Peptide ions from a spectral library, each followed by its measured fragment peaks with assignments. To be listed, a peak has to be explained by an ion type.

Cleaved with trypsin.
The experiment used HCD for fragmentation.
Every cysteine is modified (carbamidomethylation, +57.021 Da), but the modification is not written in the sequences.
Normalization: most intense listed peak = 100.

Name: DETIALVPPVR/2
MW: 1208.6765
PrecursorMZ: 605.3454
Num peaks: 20
175.119 5 y1
217.082 8 a2
245.077 23 b2
268.165 5 int. TIA-H2O
286.176 5 int. TIA
328.114 38 b3-H2O
346.124 28 b3
441.198 15 b4-H2O
451.266 11 y4-NH3
459.208 7 b4
468.293 97 y4
512.235 11 b5-H2O
530.245 14 b5
567.361 43 y5
625.318 6 b6-H2O
643.328 4 b6
680.445 48 y6
751.482 100 y7
864.566 20 y8
965.613 8 y9
Assignment confidence: 99%

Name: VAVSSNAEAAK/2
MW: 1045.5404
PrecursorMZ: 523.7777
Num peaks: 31
129.102 3 y1-H2O
130.086 1 y1-NH3
143.118 36 a2
147.113 5 y1
159.113 4 int. VS-CO
171.113 60 b2
187.108 6 int. VS
218.150 3 y2
258.145 2 int. AVS
270.181 5 b3
272.125 1 int. AEA
289.187 9 y3
315.130 1 int. NAE
336.669 2 y7-H2O++
357.213 1 b4
360.151 3 int. SSNA
386.167 1 int. NAEA
389.189 1 y8++
418.230 6 y4
438.724 2 y9++
465.238 2 y10-H2O++
489.267 7 y5
603.309 7 y6
690.341 30 y7
759.363 4 y8-H2O
760.352 1 y8-NH3
777.373 100 y8
858.431 3 y9-H2O
859.422 1 y9-NH3
876.441 66 y9
947.478 27 y10
Assignment confidence: 99%

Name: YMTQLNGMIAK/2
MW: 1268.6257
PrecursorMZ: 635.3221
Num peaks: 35
129.102 10 y1-H2O
130.086 5 y1-NH3
136.076 36 immonium Y
147.113 13 y1
200.139 3 y2-H2O
212.103 5 int. TQ-H2O
218.150 14 y2
230.113 17 int. TQ
233.095 4 int. MT
267.116 85 a2
295.111 24 b2
303.112 7 int. NGM
325.187 4 int. TQL-H2O
331.234 10 y3
343.197 5 int. TQL
378.148 3 b3-H2O
396.159 6 b3
416.196 6 int. LNGM
462.274 5 y4
479.263 4 y9-H2O++
488.268 2 y9++
519.296 15 y5
544.783 9 y10-H2O++
616.311 4 y6-NH3
626.314 6 precursor-H2O++
633.338 35 y6
746.422 57 y7
857.455 15 y8-NH3
874.480 22 y8
921.395 4 b8-H2O
957.516 5 y9-H2O
958.503 5 y9-NH3
975.528 100 y9
1088.554 2 y10-H2O
1106.568 13 y10
Assignment confidence: 99%